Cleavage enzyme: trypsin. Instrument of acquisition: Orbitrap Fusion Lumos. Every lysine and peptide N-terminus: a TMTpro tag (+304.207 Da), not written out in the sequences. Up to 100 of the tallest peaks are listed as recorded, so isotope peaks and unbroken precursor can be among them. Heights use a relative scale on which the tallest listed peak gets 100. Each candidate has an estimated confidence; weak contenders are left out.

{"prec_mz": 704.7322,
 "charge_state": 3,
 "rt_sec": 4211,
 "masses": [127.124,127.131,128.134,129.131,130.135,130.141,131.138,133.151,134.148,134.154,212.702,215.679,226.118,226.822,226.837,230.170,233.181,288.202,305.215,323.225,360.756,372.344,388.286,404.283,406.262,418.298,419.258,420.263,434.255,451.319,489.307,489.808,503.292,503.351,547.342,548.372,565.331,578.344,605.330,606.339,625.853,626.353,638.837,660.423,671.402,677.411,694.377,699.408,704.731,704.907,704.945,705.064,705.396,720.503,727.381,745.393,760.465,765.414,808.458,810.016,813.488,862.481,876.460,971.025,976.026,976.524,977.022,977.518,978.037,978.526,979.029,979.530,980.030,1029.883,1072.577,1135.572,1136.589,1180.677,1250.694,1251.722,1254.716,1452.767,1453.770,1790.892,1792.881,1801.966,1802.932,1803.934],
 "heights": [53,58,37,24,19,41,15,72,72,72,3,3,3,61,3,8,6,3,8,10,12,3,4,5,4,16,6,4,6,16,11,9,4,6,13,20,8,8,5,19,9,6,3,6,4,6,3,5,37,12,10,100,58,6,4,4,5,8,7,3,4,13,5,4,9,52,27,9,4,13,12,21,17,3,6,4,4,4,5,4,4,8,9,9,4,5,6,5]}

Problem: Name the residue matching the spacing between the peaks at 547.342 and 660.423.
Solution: Here the gap is 113.081, a match for leucine or isoleucine (L/I) with its residue mass of 113.084.

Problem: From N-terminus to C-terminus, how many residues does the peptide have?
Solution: 14 residues in total.

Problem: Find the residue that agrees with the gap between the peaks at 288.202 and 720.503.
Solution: A residue mass of 432.302, that of lysine (K) with a TMTpro tag, matches the observed gap of 432.301.

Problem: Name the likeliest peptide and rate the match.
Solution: {"ELISN[Deamidated]ASDAADKLR": 0.99}

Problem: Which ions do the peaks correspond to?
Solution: 127.124 reporter | 127.131 reporter | 128.134 reporter | 129.131 reporter | 130.135 reporter | 130.141 reporter | 131.138 reporter | 133.151 reporter | 134.148 reporter | 134.154 reporter | 288.202 y2+ | 305.215 whole tag | 360.756 y3++ | 406.262 a1+ | 434.255 b1+ | 489.307 y6++ | 489.808 y6++ isotope | 547.342 b2+ | 625.853 y9++ | 626.353 y9++ isotope | 660.423 b3+ | 704.731 prec+++ | 720.503 y3+ | 862.481 b5+ | 1135.572 b8+ | 1250.694 y9+ | 1452.767 y11+ | 1453.770 y11+ isotope

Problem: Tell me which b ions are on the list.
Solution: b1, b2, b3, b5 and b8.

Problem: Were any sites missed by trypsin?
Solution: 1, located after K12.

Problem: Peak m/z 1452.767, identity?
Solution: Peak m/z 1452.767 -> y11+: the last 11 residues (SNASDAADKLR), charge 1+.